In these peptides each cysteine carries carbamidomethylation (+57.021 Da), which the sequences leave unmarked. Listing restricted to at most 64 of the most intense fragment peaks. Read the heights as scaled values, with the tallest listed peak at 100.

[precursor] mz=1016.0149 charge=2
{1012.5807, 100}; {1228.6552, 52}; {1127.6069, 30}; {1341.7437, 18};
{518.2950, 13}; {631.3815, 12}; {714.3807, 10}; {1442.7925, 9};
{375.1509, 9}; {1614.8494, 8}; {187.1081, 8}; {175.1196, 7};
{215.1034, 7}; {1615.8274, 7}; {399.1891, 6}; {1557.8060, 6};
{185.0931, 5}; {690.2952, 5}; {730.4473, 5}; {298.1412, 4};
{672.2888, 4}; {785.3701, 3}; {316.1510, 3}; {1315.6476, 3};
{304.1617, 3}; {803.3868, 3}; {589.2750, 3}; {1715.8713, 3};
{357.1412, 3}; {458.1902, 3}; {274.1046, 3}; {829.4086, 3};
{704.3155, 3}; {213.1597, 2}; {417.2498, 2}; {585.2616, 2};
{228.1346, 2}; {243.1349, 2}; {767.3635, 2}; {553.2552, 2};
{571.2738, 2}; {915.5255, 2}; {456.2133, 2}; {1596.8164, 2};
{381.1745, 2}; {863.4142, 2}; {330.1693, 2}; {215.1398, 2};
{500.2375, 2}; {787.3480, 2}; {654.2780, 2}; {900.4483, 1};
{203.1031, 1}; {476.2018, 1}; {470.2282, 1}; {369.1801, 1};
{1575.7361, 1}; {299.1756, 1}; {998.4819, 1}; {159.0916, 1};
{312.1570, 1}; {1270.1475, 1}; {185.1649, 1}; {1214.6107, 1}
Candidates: {"DVTTGDTLTDPNAVITLER": "secure"}
Modified residues: none; Error: -0.8 ppm; Cleavages seen: 16 of 18; Neutral mass: 2030.015 Da; Order not shown by the fragments: D1-V2, N12-A13
Annotated peaks:
175.1196,y1
185.0931,internal-TT-H2O
185.1649,internal-VI-CO
187.1081,a2
203.1031,internal-TT
213.1597,internal-VI
215.1034,b2
215.1398,internal-TL
243.1349,internal-LE
274.1046,internal-TGD
298.1412,b3-H2O
304.1617,y2
312.1570,internal-DTL-H2O
316.1510,b3
330.1693,internal-DTL
375.1509,internal-TTGD
399.1891,b4-H2O
417.2498,y3
456.2133,b5-H2O
518.2950,y4
631.3815,y5
672.2888,b7-H2O
690.2952,b7
730.4473,y6
785.3701,b8-H2O
803.3868,b8
900.4483,y17-NH3 2+
915.5255,y8
1012.5807,y9
1127.6069,y10
1228.6552,y11
1341.7437,y12
1442.7925,y13
1557.8060,y14
1596.8164,y15-H2O
1614.8494,y15
1715.8713,y16

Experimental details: Organism(s): Enterobacter cloacae. The study tests whether the membrane-permeabilizing enhancer NV716 lets oxadiazolone (OX) and cyclipostin/cyclophostin (CyC) inhibitors act on Enterobacter cloacae. It identifies their protein targets by click-chemistry activity-based protein profiling. Cultures were treated with alkyne probes iBPyneOX or CyC32yne plus NV716, or DMSO plus NV716 as the control. Biotin-clicked proteins were enriched on streptavidin and compared by label-free quantification. Sample details: strain: ATCC 23355; material: cell lysate; extract: streptavidin enrichment of click-labelled proteins. The proteins had been digested by trypsin. Which instrument? Q Exactive Plus. Processing: isotope clusters collapsed and converted to charge 1; other peaks left as measured.